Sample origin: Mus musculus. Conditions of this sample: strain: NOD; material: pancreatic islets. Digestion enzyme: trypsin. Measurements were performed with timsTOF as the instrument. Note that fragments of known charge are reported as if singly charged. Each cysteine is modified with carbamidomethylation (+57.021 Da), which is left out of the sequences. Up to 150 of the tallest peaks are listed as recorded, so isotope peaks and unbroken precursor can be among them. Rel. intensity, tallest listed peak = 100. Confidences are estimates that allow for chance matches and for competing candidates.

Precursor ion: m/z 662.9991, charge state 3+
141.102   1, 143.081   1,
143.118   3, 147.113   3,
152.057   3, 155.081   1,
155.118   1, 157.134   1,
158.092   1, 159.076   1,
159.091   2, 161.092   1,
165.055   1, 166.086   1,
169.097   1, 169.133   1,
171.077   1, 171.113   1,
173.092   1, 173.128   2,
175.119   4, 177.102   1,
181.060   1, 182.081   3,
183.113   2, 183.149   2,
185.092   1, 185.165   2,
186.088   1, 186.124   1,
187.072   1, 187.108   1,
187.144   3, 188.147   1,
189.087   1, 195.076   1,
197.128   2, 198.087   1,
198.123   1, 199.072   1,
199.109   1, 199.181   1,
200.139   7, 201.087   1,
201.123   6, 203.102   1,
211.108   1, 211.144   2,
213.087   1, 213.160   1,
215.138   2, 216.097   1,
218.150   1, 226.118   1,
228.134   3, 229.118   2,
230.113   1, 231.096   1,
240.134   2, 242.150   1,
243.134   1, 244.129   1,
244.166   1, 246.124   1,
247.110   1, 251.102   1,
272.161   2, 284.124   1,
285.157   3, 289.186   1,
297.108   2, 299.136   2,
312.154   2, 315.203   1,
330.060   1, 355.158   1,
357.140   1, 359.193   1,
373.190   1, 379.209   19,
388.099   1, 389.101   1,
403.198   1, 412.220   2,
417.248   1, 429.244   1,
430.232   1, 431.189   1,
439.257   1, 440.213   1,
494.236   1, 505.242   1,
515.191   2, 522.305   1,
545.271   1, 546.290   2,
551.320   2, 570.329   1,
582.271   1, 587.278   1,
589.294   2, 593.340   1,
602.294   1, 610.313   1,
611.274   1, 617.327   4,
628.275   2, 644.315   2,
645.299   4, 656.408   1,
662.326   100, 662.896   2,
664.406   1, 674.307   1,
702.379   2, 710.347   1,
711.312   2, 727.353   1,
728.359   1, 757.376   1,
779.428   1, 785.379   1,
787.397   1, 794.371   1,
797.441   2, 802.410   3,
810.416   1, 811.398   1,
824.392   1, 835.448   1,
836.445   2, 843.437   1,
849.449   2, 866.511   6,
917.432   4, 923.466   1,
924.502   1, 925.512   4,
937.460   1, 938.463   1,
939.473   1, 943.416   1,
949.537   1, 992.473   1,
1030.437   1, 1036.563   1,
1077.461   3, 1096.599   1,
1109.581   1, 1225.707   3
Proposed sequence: EKTPLIDLCDGQAEQAAK (99%)
Modified residues: only the fixed ones
Molecular formula: C83H139N23O31S
Monoisotopic mass: 1985.9728 Da
Precursor mass error: +1.3 ppm
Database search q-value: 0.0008
Protein's organism: Mus musculus
Observed mass: 1985.975 Da
Residues whose order the peaks leave open: E1-T3, P4-D7, G11-Q12
Annotation:
| m/z | ion |
|---|---|
| 147.113 | y1 |
| 218.150 | y2 |
| 289.186 | y3 |
| 417.248 | y4 |
| 546.290 | y5 |
| 617.327 | y6 |
| 802.410 | y8 |
| 917.432 | y9 |
| 1077.461 | y10 |
| 359.193 | b3 |
| 797.441 | b7 |
| 200.139 | y2-H2O |
| 201.123 | y2-NH3 |
| 272.161 | y3-NH3 |
| 728.359 | y7-NH3 |
| 785.379 | y8-NH3 |
| 757.376 | y14-H2O(2+) |
| 240.134 | b2-H2O |
| 551.320 | b5-H2O |
| 779.428 | b7-H2O |